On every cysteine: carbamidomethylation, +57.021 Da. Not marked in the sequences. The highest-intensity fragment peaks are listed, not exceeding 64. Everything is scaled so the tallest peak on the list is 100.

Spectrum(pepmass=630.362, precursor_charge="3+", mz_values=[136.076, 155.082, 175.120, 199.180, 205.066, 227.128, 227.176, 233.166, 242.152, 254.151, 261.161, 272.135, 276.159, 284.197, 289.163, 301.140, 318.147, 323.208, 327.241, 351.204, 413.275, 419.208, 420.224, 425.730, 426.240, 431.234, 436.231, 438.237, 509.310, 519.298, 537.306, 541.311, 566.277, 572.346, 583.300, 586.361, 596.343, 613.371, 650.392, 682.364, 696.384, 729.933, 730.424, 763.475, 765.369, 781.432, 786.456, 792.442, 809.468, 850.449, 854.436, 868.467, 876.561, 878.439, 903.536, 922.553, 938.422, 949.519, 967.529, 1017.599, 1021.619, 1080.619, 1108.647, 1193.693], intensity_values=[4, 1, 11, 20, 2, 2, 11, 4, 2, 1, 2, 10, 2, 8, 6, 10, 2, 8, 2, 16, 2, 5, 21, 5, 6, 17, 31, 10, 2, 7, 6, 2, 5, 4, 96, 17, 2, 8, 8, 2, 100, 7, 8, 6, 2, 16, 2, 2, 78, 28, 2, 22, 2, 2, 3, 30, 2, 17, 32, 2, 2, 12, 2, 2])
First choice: LLGM[+15.9949]PPGVSVLLIFFNR (confidence 99%)
Molecular formula: C90H145N21O21S; Share of listed intensity explained: 82%; Backbone bonds with an ion: 13 of 16; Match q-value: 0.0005; Protein: Linoleate diol synthase (SMACR_09193, A0A8S9A3N1); Measured neutral mass: 1888.064 Da; Stretches of unproven order: P5-G7
Annotated peaks: {"696.38": "y5+", "583.30": "y4+", "809.47": "y6+", "967.53": "b10+", "436.23": "y3+", "922.55": "y7+", "850.45": "b9-H2O+", "868.47": "b9+", "199.18": "a2+", "431.23": "b4+", "949.52": "b10-H2O+", "781.43": "b8+", "351.20": "internal PPGV", "1080.62": "b11+", "175.12": "y1+", "227.18": "b2+", "272.14": "y2-NH3+", "438.24": "internal PPGVS", "284.20": "b3+", "729.93": "y13++", "537.31": "internal PPGVSV", "289.16": "y2+", "566.28": "y4-NH3+", "419.21": "y3-NH3+", "233.17": "internal IF-CO", "903.54": "b10-CH4SO+", "205.07": "internal GM[+15.9949]", "1193.69": "b12+", "1021.62": "y8+", "792.44": "y6-NH3+", "682.36": "b7+", "413.28": "internal SVLL", "318.15": "internal LGM[+15.9949]", "1108.65": "y9+", "261.16": "internal IF", "254.15": "internal PGV", "155.08": "internal PG"}

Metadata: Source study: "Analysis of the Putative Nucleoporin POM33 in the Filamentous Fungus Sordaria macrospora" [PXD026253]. Taxon: Sordaria macrospora. Recorded for this sample: material: mycelium; medium: biomalt maize medium (BMM), liquid; time: 3 days growth; extract: anti-TagRFP-T pulldown, in-gel tryptic digest. Cleavage enzyme: trypsin. What were the spectra measured on? Q Exactive HF. These are deconvoluted peaks, so an ion of higher charge, the precursor included, can appear at its 1+ m/z.